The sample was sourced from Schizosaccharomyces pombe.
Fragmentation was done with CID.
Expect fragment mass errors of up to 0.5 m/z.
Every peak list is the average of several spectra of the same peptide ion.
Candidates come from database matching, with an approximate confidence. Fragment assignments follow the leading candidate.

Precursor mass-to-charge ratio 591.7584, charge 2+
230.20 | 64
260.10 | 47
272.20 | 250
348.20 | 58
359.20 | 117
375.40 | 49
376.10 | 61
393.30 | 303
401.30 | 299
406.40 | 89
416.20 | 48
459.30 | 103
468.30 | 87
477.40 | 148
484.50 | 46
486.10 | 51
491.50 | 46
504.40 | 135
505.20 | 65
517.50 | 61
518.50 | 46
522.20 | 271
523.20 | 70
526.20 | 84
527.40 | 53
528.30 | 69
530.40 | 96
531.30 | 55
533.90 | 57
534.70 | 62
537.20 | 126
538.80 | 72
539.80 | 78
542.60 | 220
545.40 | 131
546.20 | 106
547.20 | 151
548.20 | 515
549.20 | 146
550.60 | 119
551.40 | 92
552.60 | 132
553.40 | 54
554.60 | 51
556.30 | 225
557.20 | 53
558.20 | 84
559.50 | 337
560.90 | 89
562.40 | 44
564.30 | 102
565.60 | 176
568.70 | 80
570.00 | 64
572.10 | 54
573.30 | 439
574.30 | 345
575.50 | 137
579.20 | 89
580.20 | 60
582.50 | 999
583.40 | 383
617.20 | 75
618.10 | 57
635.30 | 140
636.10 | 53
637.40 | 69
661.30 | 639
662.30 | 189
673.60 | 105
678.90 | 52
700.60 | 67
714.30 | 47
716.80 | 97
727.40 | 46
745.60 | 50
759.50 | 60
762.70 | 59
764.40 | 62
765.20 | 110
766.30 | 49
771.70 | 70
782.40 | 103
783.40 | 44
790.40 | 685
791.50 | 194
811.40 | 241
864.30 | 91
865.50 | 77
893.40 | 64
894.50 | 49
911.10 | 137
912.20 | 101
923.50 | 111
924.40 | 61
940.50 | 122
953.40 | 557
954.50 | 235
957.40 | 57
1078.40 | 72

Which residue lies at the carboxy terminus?
R, arginine.

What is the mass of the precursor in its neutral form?
From (m/z − 1.00728) × 2 we get 1181.502 Da.

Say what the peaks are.
y2 +PR at 272.20; y3 +E at 401.30; y4 +M[Oxidation] at 548.20; y5 +L at 661.30; y6 +E at 790.40; y7 +Y at 953.40; y7++ at 477.40; b2 +ND at 230.20; b3 +Y at 393.30; b4 +E at 522.20; b5 +L at 635.30; b6 +M[Oxidation] at 782.40; b3-NH3 at 376.10; b5-H2O at 617.20; b6-H2O at 764.40; b6-NH3 at 765.20; b7-H2O at 893.40; prec-H2O++ at 582.50; b4 isotope at 523.20; y4 isotope at 549.20; y5 isotope at 662.30; b6-NH3 isotope at 766.30; b6 isotope at 783.40; y6 isotope at 791.50; y7 isotope at 954.50

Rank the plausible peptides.
NDYELM[Oxidation]EPR 0.99

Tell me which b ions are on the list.
b2, b3, b4, b5 and b6.

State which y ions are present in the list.
y2, y3, y4, y5, y6 and y7.

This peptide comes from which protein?
Pre-mRNA-splicing factor cdc5 (cdc5, P39964), residues 479 to 487.